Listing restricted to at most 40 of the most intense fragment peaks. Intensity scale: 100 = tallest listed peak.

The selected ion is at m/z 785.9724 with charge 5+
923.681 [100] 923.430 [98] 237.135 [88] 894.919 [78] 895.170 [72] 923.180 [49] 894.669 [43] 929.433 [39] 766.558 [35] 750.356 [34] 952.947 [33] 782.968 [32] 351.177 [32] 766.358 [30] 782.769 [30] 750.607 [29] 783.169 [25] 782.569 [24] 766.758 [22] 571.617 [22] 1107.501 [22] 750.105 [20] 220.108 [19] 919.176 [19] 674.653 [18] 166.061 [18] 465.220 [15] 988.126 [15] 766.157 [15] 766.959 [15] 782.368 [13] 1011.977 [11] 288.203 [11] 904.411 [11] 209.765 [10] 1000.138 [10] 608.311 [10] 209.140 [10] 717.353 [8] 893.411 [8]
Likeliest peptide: VHNPGHSHVHLPERN(deam)GHDPGRGHQDLDPDNEGELR (highly likely)
PTMs: deamidation on N15
Elemental formula: C163H245N59O56
Precursor mass error: +3.0 ppm
Share of listed intensity explained: 45%
Protein match: Zinc transporter ZIP10 (SLC39A10, Q9ULF5)
Protein positions: 272-306
Observed mass: 3924.826 Da
Stretches of unproven order: P4-L11, P12-N15, G16-D18, P19-D27, P28-D29, N30-E33, L34-R35
Assigned peaks: 288.20 [y2] | 717.35 [y6] | 929.43 [y8] | 465.22 [y8²⁺] | 952.95 [y17²⁺] | 1107.50 [y20²⁺] | 766.16 [y34⁵⁺] | 237.14 [b2] | 351.18 [b3] | 608.31 [b11²⁺] | 571.62 [b15³⁺] | 674.65 [b18³⁺] | 209.14 [a2] | 782.37 [parent-H2O⁵⁺] | 782.57 [parent-NH3⁵⁺] | 766.36 [y34⁵⁺ 13C] | 766.56 [y34⁵⁺ 13C2] | 766.76 [y34⁵⁺ 13C3] | 782.77 [parent-NH3⁵⁺ 13C] | 782.97 [parent-NH3⁵⁺ 13C2] | 783.17 [parent-NH3⁵⁺ 13C3]

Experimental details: Sample source (organism): Homo sapiens. Cleavage enzyme: trypsin. The data were collected using HCD fragmentation.